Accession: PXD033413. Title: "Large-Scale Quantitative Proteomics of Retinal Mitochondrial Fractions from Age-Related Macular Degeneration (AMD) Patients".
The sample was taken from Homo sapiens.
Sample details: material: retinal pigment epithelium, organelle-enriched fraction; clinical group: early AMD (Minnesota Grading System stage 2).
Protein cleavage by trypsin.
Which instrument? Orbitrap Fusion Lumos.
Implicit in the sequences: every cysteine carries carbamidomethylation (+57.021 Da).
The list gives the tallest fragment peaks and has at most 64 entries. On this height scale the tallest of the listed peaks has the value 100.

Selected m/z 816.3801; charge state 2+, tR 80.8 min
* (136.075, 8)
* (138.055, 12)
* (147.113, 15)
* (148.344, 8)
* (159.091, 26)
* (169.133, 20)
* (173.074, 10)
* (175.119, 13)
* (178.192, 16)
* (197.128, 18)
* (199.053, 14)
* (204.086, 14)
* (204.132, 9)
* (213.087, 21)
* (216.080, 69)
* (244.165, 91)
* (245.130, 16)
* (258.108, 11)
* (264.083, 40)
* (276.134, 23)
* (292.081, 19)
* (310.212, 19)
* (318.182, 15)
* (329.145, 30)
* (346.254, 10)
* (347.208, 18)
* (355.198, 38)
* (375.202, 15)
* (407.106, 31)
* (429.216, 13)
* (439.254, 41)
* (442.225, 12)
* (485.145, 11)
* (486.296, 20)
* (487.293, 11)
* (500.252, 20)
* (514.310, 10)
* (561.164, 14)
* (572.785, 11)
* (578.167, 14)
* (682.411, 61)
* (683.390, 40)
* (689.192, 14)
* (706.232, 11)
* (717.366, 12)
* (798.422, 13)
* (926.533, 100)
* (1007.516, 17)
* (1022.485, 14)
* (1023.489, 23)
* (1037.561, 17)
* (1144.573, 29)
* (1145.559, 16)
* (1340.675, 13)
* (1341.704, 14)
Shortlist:
1) CMDGNQPFPVLEPK [almost certain]
Modifications: only the fixed ones
Formula: C71H110N18O22S2
Theoretical neutral mass: 1630.7483 Da
Share of listed intensity explained: 45%
Backbone bonds with an ion: 8 of 13
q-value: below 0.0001
Protein's organism: Homo sapiens
Peak assignments:
* (136.075, 8) (?)
* (138.055, 12) (?)
* (147.113, 15) (y1)
* (148.344, 8) (?)
* (159.091, 26) (?)
* (169.133, 20) (?)
* (173.074, 10) (?)
* (175.119, 13) (?)
* (178.192, 16) (?)
* (197.128, 18) (?)
* (199.053, 14) (?)
* (204.086, 14) (?)
* (204.132, 9) (?)
* (213.087, 21) (?)
* (216.080, 69) (?)
* (244.165, 91) (y2)
* (245.130, 16) (?)
* (258.108, 11) (?)
* (264.083, 40) (a2)
* (276.134, 23) (?)
* (292.081, 19) (b2)
* (310.212, 19) (internal PVL)
* (318.182, 15) (?)
* (329.145, 30) (?)
* (346.254, 10) (?)
* (347.208, 18) (?)
* (355.198, 38) (y3-18)
* (375.202, 15) (?)
* (407.106, 31) (b3)
* (429.216, 13) (?)
* (439.254, 41) (internal PVLE)
* (442.225, 12) (?)
* (485.145, 11) (?)
* (486.296, 20) (y4)
* (487.293, 11) (?)
* (500.252, 20) (?)
* (514.310, 10) (?)
* (561.164, 14) (?)
* (572.785, 11) (?)
* (578.167, 14) (b5)
* (682.411, 61) (y6)
* (683.390, 40) (?)
* (689.192, 14) (b6-17)
* (706.232, 11) (b6)
* (717.366, 12) (?)
* (798.422, 13) (?)
* (926.533, 100) (y8)
* (1007.516, 17) (?)
* (1022.485, 14) (?)
* (1023.489, 23) (?)
* (1037.561, 17) (y9-17)
* (1144.573, 29) (?)
* (1145.559, 16) (?)
* (1340.675, 13) (y12)
* (1341.704, 14) (?)